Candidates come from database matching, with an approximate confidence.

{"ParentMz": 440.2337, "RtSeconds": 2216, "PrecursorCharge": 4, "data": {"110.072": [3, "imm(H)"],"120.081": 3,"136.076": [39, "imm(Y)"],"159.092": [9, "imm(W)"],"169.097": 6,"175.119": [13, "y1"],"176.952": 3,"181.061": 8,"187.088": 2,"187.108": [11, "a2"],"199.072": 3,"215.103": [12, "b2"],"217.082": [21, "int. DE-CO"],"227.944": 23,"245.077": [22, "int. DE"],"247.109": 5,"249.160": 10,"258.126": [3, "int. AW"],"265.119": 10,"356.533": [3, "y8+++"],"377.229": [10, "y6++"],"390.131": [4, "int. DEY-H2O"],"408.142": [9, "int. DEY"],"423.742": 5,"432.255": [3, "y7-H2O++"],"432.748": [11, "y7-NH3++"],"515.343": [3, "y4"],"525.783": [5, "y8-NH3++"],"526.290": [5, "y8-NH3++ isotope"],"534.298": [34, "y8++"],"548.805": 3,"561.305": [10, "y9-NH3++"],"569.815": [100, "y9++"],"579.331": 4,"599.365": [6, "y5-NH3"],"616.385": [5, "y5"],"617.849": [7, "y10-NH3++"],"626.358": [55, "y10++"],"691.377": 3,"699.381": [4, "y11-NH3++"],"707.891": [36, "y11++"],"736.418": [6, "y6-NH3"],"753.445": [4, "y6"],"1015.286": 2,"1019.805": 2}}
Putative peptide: VDEYLAWQHTALRR
ID confidence: 0.99
Molecular formula: C79H120N24O22 | Precursor error: +2.7 ppm | Bonds covered: 9 of 13 | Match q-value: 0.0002 | Measured neutral mass: 1756.906 Da | Order taken from the database: V1-D2, W7-Q8, A11-R13

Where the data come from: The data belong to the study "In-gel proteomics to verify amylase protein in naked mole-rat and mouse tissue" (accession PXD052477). Species listed for the study: Mus musculus and Heterocephalus glaber. Experimental condition: extract: in-gel tryptic digest. Proteins were digested with trypsin. Instrument: Orbitrap Exploris 480, HCD.